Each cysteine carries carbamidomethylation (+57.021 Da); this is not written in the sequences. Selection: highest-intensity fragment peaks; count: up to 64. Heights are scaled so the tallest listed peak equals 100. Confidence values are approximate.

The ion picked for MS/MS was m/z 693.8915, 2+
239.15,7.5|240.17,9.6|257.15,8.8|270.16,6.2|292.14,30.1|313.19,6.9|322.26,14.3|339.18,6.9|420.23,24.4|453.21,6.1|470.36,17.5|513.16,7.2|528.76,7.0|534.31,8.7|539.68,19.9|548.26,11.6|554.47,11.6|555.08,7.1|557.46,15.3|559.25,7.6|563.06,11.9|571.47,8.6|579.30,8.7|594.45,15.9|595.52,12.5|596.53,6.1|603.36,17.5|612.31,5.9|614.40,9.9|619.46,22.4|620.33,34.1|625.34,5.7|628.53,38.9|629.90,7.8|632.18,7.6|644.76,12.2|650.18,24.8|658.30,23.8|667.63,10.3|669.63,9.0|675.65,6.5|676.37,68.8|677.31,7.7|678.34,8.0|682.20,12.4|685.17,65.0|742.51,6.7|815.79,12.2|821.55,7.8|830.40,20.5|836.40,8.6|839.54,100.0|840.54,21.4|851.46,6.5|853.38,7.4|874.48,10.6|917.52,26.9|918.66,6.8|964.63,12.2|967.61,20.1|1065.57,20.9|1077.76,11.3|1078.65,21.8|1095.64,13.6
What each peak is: y4 at 470.36, y5 at 557.46, y7 at 742.51, y8 at 839.54, y9 at 967.61, y10 at 1095.64, y11²⁺ at 612.31, b2 at 292.14, b3 at 420.23, b4 at 548.26, b7 at 830.40, b8 at 917.52, b11²⁺ at 628.53, y8-H2O at 821.55, y10-NH3 at 1078.65, parent-H2O²⁺ at 685.17, y8 13C at 840.54, b8 13C at 918.66
Matches:
- YQQKPGQSPKLL, probability 0.99
Chemical formula: C63H103N17O18
Monoisotopic mass: 1385.7667 Da
Mass error: +1.3 ppm
Backbone bonds with an ion: 8 of 11

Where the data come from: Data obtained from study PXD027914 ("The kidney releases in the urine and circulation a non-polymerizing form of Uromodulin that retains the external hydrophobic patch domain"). Species of origin: Homo sapiens. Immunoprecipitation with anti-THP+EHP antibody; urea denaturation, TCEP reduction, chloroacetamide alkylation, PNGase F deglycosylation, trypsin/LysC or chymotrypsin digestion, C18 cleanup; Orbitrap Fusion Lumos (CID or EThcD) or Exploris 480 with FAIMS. Conditions of this sample: method: Orbitrap Fusion Lumos, chymotrypsin digest, CID. Proteins were cut into peptides with chymotrypsin. MS2 fragmentation method: CID. Low-resolution MS/MS; allow 0.5 m/z on fragment masses.